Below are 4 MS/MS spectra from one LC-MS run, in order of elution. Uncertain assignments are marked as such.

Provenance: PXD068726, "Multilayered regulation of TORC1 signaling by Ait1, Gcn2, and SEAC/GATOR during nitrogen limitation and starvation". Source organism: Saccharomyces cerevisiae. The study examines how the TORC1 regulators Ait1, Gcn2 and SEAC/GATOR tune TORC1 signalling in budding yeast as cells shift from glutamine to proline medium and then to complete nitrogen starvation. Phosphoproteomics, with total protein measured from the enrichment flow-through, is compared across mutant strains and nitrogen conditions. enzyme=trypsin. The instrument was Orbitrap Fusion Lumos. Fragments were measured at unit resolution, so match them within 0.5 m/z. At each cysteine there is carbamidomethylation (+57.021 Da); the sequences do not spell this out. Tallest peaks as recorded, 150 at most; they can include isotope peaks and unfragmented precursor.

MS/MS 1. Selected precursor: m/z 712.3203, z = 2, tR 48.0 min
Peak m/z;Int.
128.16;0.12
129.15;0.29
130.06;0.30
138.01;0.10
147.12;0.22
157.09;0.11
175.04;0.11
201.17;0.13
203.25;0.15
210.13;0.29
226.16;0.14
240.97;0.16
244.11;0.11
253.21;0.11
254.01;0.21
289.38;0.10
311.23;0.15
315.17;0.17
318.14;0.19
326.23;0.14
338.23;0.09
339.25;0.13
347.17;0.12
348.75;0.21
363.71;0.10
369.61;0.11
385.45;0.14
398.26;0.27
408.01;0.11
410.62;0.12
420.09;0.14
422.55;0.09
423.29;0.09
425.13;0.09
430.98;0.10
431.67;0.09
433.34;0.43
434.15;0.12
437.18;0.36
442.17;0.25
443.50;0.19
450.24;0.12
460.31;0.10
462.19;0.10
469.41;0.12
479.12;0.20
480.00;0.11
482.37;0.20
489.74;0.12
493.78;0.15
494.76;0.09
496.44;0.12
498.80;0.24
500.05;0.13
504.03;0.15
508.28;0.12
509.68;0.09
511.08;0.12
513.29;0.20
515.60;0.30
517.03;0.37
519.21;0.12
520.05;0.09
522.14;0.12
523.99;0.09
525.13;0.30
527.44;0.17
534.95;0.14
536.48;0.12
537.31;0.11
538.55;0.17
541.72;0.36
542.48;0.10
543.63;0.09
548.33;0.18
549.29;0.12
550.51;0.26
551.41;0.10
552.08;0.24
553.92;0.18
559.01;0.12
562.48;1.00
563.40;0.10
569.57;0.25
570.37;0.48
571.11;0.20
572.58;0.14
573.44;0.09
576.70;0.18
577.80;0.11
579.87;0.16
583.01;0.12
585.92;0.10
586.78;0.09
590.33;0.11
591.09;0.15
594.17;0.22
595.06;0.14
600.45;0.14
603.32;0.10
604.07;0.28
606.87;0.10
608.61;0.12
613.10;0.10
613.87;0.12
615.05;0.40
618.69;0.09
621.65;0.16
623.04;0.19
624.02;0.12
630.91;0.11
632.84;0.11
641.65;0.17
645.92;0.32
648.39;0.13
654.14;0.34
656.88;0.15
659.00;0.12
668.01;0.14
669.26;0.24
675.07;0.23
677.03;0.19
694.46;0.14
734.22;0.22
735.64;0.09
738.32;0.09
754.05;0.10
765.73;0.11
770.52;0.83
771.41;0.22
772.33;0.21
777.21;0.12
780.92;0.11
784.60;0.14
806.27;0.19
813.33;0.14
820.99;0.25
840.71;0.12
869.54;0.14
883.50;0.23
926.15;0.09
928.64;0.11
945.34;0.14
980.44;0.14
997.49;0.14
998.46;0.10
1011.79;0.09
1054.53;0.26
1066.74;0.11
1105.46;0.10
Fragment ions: y1 +K 147.12, y3 +GN 318.14, y4 +D 433.34, y5 +H 570.37, y6 +V 669.26, y7 +T 770.52, y8 +L 883.50, y9 +N 997.49, y10 +G 1054.53, b2 +TT 203.25, b6 654.14, y11-98(2+) 562.48, y4 iso1 434.15, y7 iso1 771.41, y9 iso1 998.46
Proposed peptide: TTS[+79.9663]GNLTVHDGNK
Conf.: weak, 55%
Other possibilities: T[+79.9663]TSGNLTVHDGNK - very weak, 30%; TT[+79.9663]SGNLTVHDGNK - very weak, 10%

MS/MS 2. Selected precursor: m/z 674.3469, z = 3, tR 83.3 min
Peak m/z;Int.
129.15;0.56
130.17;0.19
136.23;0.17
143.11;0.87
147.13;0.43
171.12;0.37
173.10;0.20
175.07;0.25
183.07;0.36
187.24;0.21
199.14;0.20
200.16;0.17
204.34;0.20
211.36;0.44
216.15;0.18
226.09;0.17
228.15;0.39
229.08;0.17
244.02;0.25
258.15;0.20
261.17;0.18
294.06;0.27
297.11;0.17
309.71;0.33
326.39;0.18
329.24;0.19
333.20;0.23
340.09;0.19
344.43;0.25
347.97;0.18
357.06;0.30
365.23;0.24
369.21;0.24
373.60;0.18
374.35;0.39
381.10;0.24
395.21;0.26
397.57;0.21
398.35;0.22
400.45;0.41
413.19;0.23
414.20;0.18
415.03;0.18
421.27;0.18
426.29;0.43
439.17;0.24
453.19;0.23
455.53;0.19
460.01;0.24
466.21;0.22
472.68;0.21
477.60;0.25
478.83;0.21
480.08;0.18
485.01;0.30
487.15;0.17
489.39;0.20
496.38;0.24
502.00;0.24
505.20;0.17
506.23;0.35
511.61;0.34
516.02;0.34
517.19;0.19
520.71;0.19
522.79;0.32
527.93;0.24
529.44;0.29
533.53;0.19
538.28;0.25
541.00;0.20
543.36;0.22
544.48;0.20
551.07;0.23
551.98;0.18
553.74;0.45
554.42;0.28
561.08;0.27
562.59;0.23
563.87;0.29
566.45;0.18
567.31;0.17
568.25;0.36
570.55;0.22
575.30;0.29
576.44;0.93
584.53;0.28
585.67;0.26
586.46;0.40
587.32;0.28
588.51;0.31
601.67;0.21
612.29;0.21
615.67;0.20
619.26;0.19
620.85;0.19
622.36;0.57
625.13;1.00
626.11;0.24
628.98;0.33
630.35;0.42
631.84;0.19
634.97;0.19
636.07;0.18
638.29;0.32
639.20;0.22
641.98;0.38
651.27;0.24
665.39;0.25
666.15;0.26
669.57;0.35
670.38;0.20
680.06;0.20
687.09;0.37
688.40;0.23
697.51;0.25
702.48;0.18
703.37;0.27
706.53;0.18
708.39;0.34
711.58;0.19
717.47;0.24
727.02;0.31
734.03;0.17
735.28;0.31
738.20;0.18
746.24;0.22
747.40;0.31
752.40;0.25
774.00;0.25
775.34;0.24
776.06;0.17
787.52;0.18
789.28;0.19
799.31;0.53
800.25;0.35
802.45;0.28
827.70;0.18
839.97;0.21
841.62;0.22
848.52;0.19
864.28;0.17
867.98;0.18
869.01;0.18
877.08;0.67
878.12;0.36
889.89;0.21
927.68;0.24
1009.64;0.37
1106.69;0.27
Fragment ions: y1 +K 147.13, y3 +GG 261.17, y4 +L 374.35, y5 +D 489.39, y6 +P 586.46, b2 +AV 171.12, y1-18 129.15, b13-98(2+) 669.57, a2 143.11, a3 258.15, p-98(3+) 641.98
Proposed peptide: AVDANLREGS[+79.9663]IKTPDLGGK
Conf.: moderate, 65%
Other possibilities: AVDANLREGSIKT[+79.9663]PDLGGK - very weak, 35%

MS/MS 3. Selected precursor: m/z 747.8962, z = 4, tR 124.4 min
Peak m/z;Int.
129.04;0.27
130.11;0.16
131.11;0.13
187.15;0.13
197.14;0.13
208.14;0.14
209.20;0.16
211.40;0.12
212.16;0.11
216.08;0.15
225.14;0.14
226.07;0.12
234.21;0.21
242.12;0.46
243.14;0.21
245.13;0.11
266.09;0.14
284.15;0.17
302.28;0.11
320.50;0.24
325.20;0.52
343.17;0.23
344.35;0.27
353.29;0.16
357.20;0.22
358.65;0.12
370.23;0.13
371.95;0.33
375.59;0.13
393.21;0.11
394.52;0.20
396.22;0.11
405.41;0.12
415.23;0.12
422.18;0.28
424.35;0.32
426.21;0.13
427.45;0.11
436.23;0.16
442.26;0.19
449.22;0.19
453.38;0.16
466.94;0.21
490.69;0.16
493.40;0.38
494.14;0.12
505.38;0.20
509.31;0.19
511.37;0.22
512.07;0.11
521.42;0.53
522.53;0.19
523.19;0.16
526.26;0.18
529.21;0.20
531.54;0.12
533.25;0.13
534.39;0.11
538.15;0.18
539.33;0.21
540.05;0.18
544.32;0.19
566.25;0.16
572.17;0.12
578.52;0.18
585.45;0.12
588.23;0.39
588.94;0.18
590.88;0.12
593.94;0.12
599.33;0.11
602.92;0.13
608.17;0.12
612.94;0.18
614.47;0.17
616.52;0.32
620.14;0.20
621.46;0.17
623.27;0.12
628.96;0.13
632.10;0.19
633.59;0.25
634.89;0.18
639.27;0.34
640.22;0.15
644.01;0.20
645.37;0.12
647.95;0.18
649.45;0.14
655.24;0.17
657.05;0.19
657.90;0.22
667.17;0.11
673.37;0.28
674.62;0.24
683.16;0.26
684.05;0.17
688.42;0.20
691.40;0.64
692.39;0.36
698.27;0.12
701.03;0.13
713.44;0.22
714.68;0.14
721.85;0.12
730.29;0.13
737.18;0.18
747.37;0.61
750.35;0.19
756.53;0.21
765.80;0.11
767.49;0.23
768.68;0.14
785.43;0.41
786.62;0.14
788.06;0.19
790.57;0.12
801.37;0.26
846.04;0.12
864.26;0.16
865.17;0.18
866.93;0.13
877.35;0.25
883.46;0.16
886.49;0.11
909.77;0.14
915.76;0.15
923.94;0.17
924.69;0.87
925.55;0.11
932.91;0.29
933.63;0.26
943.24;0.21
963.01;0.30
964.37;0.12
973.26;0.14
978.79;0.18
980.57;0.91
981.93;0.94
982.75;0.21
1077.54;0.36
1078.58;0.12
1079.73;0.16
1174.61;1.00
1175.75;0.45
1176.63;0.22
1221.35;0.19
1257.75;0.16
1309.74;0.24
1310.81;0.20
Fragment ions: y2 +HK 284.15, y4 +PQ 509.31, y5 +G 566.25, y6 +F 713.44, y8 +GI 883.46, y9 +P 980.57, y10 +P 1077.54, y11 +P 1174.61, y13(2+) +ST[+79.9663] 721.85, y17(2+) 933.63, y18(2+) +P 981.93, b2 +LQ 242.12, b3 +T 343.17, b4 +V 442.26, b5 +S 529.21, b7 +QQ 785.43, y1-18 129.04, b2-17 225.14, b3-18 325.20, b7 iso1 786.62, y10 iso1 1078.58, y11 iso1 1175.75
Proposed peptide: LQTVSQQIQPPLNVST[+79.9663]PPPGIFGPQHK
Conf.: moderate, 65%
Other possibilities: LQTVSQQIQPPLNVS[+79.9663]TPPPGIFGPQHK - very weak, 35%

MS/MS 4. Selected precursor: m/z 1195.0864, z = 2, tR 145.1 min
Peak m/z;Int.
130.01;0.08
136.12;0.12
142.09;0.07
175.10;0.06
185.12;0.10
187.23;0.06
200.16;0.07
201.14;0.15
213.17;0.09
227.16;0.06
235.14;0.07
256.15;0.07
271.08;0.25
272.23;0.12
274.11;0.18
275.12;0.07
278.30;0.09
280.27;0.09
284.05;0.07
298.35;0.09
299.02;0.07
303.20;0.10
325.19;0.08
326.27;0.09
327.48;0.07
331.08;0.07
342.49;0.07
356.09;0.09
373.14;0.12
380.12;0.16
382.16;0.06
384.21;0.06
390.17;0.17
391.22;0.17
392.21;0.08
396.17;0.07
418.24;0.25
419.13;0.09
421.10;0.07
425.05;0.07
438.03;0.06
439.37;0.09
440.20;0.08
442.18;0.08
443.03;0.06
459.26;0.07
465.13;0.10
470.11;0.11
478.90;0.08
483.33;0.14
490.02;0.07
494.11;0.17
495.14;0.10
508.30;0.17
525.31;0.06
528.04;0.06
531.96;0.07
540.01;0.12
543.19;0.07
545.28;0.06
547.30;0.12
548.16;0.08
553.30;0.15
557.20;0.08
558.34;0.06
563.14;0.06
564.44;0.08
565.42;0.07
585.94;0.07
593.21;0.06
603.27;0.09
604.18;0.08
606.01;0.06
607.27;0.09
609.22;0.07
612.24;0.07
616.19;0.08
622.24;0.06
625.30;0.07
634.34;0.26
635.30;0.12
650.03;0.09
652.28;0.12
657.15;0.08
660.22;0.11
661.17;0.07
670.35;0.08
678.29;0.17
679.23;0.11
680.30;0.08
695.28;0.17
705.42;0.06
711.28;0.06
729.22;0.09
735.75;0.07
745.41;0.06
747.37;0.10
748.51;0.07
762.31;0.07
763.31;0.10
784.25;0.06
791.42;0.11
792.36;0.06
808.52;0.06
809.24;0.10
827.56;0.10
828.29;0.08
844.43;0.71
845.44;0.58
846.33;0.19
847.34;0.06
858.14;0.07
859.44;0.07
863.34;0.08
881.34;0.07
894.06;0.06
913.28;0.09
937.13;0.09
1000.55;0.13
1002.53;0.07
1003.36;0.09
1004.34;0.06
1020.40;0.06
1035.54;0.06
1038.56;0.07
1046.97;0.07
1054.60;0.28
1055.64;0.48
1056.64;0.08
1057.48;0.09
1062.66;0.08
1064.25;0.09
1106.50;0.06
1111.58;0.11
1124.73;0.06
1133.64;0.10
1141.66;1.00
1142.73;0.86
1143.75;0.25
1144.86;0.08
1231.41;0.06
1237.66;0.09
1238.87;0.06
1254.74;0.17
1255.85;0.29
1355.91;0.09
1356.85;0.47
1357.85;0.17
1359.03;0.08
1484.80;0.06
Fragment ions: y1 +R 175.10, y2 +V 274.11, y5 +GSE 547.30, y6 +S 634.34, y7 +I 747.37, y8 +P 844.43, y10 +PI 1054.60, y11 +S 1141.66, y12 +I 1254.74, y2-18 256.15, b2-17 185.12, b3-18 271.08, b4-18 418.24, b6-18 695.28, b7-18 808.52, b11-98 or y12-17 1237.66, imm. Y 136.12, y6 iso1 635.30, y11 iso1 1142.73
Proposed peptide: SNSFYNLQT[+79.9663]ISPIPISGSEVR
Conf.: weak, 50%
Other possibilities: S[+79.9663]NSFYNLQTISPIPISGSEVR - very weak, 20%; SNSFYNLQTIS[+79.9663]PIPISGSEVR - very weak, 10%; SNS[+79.9663]FYNLQTISPIPISGSEVR - very weak, 10%